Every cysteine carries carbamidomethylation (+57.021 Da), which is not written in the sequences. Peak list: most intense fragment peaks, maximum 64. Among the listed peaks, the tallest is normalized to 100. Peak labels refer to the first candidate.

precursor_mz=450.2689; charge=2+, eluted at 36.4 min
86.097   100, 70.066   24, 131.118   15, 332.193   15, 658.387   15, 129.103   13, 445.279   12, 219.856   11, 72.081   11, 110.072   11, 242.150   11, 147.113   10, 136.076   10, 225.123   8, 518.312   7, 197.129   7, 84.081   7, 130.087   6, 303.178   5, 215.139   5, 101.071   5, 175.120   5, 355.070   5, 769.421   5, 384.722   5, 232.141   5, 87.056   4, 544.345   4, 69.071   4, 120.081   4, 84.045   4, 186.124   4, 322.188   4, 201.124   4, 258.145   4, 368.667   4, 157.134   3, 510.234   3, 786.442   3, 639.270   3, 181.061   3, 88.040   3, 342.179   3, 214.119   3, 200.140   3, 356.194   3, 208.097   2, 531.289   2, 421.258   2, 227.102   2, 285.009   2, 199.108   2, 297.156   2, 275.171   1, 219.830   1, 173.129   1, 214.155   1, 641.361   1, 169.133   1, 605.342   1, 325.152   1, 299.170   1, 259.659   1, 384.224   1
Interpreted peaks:
y1 147.11
y2 275.17
y3 332.19
y4 445.28
y5 544.35
y6 658.39
y7 786.44
b2 242.15
b3 356.19
y1-H2O 129.10
y1-NH3 130.09
y2-NH3 258.15
y6-NH3 641.36
y7-NH3 769.42
b2-NH3 225.12
a2 214.16
int NV-CO 186.12
int NV 214.12
int LGQ 299.17
int QNV 342.18
int NVLG 384.22
V immonium 72.08
Q-NH3 immonium 84.05
K-NH3 immonium 84.08
L/I immonium 86.10
N immonium 87.06
Q immonium 101.07
Rank 1: IQNVLGQK (prob. 99%)
Mass error: -0.4 ppm
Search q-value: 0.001
Source protein: Fat-body protein 1 (Fbp1, Q04691)
Residues: 232-239
Taxon: Drosophila melanogaster
Residues the ladder does not order: none

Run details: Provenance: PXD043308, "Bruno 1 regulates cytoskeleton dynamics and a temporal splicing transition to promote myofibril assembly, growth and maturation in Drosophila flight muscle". organism=Drosophila melanogaster. Recorded for this sample: material: flight muscle. Digestion was done with trypsin. Mass spectrometer Q Exactive HF, fragmentation HCD.